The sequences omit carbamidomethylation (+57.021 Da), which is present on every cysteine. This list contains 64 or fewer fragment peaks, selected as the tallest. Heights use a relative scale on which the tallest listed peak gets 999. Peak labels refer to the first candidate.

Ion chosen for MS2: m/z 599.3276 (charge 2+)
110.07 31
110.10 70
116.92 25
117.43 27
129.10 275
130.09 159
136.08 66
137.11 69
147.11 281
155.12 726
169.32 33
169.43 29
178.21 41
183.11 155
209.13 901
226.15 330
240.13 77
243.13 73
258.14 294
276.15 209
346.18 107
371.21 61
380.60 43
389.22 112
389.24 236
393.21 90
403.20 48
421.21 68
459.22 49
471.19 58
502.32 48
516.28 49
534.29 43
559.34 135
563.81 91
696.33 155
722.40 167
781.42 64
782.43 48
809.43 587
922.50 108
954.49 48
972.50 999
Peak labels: y1-H2O = 129.10; y1-NH3 = 130.09; imm Y = 136.08; y1 = 147.11; b2-NH3 = 209.13; b2 = 226.15; LE internal = 243.13; y2-H2O = 258.14; y2 = 276.15; b3-H2O = 371.21; b3 = 389.22; y3 = 389.24; SYGI internal = 421.21; b4-NH3 = 459.22; YSYG internal = 471.19; y4 = 502.32; y5 = 559.34; b6 = 696.33; y6 = 722.40; b8 = 922.50; y8-H2O = 954.49; y8 = 972.50
Proposed sequence: [Delta:H(2)C(2)]-AKYSYGILEK [very likely]
Precursor error: -2.9 ppm
Intensity explained: 66%
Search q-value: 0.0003
From protein: Small ribosomal subunit protein uS4 (rpsD, A5FN16)
Residues: 58-67
Observed mass: 1196.641 Da

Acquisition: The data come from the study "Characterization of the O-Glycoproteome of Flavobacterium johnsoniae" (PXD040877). Material from Flavobacterium johnsoniae UW101 was analysed. Sample details: strain: UW101; extract: SDS-PAGE gel bands, trypsin digest. Protein cleavage by trypsin. The instrument used was Orbitrap Fusion Lumos.